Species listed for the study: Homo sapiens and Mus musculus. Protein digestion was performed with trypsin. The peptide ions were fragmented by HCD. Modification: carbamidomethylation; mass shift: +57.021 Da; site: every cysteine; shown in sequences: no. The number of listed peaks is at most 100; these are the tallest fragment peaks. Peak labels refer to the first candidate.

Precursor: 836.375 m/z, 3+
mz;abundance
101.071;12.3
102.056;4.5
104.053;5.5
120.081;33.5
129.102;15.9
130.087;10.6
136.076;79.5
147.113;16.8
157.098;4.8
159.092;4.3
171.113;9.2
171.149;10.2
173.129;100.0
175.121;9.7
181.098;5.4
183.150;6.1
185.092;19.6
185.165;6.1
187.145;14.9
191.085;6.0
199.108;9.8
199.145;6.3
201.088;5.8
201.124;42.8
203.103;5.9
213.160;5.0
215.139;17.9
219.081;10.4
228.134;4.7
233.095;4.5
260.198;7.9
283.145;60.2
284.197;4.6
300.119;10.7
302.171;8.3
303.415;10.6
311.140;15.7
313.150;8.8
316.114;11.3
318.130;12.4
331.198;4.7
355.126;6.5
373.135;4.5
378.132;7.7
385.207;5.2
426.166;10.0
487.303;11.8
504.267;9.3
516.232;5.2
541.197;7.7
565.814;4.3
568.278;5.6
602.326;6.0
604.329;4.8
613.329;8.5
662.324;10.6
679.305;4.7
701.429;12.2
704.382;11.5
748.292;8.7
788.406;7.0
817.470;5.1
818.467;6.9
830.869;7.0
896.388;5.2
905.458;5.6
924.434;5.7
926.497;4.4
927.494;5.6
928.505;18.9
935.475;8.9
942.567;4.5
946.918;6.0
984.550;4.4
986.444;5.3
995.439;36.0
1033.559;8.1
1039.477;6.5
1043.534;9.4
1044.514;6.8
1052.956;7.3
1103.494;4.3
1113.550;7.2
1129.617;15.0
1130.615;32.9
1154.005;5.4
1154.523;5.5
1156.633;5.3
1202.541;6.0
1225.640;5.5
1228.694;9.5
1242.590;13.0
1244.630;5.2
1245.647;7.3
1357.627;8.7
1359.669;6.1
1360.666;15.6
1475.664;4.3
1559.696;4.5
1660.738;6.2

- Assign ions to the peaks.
  y1+ +K at 147.113, y3+ +PS at 331.198, y4+ +R at 487.303, y5+ +D at 602.326, y6+ +W at 788.406, y7+ +F at 935.475, y10+ +GSY at 1242.590, y11+ +N[+0.9840] at 1357.627, y11++ at 679.305, y13+ +SD at 1559.696, y14+ +T at 1660.738, y14++ at 830.869, y15++ +M at 896.388, y16++ +T at 946.918, y17++ +P at 995.439, y18++ +D at 1052.956, y19++ +T at 1103.494, y20++ +T at 1154.005, b2+ +SI at 201.124, b3+ +T at 302.171, y1-H2O+ at 129.102, y1-NH3+ at 130.087, y3-H2O++ at 157.098, y17-H2O++ at 986.444, b4-H2O+ at 385.207, a2+ at 173.129, internal PT-CO at 171.113, internal PT-H2O at 181.098, internal PS at 185.092, internal IT-CO at 187.145, internal PT at 199.108, internal TT at 203.103, internal IT at 215.139, internal TM at 233.095, internal YF-CO at 283.145, internal TTD-H2O at 300.119, internal YF at 311.140, internal TTD at 318.130, M immonium at 104.053, F immonium at 120.081, Y immonium at 136.076, W immonium at 159.092

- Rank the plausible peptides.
  - SITTDPTMTSDN[+0.9840]GSYFWDRPSK, probability 0.99

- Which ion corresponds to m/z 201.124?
  m/z 201.124 = b2+; the first 2 residues (SI), charge 1+.

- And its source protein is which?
  Meprin A subunit beta (Mep1b, Q61847, Mus musculus), residues 518 to 539.